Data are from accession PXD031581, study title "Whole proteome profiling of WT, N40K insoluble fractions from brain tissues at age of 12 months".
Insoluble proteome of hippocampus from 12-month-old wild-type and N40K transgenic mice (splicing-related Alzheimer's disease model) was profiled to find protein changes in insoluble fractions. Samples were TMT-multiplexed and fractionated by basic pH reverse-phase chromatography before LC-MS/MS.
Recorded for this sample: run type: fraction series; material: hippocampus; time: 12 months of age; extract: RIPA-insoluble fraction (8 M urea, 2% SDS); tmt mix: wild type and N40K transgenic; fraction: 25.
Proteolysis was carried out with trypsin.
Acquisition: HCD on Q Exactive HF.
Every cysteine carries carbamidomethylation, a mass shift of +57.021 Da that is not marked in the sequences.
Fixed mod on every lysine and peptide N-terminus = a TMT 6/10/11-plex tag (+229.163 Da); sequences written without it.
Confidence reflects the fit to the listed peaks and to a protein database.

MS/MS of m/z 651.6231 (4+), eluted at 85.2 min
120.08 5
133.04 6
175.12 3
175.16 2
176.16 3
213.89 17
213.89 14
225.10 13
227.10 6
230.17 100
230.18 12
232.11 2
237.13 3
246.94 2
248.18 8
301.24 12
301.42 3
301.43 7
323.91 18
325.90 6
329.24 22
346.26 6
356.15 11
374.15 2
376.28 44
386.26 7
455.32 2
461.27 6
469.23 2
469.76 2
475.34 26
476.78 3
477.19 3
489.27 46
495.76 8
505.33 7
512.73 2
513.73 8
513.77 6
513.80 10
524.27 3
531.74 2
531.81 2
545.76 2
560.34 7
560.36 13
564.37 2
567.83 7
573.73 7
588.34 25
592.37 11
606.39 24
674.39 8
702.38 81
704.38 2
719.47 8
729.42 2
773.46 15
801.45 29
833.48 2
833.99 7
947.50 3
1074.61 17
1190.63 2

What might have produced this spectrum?
VCVNVHSFKPEELMVK [secure, 99%]

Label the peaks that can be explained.
120.08,imm. F
133.04,imm. C(cam)
225.10,internal HS
227.10,internal PE
230.17,whole tag
237.13,internal VH
301.24,a1
329.24,b1
356.15,internal PEE
374.15,internal CVN
376.28,y1
455.32,internal KP
461.27,a2
469.23,internal PEEL
469.76,b6++
475.34,y2
489.27,b2
505.33,internal FK
560.34,a3
588.34,b3
592.37,internal SFK
606.39,y3
674.39,a4
702.38,b4
719.47,y4
729.42,internal HSFK
773.46,a5
801.45,b5
833.48,y10++
1074.61,y7

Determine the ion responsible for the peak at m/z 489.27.
At m/z 489.27: b2, corresponding to the first 2 residues (VC), charge 1+.

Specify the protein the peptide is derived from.
Heat shock protein beta-8 (Hspb8, Q9JK92), residues 98 to 113.

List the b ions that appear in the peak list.
b1, b2, b3, b4, b5 and b6.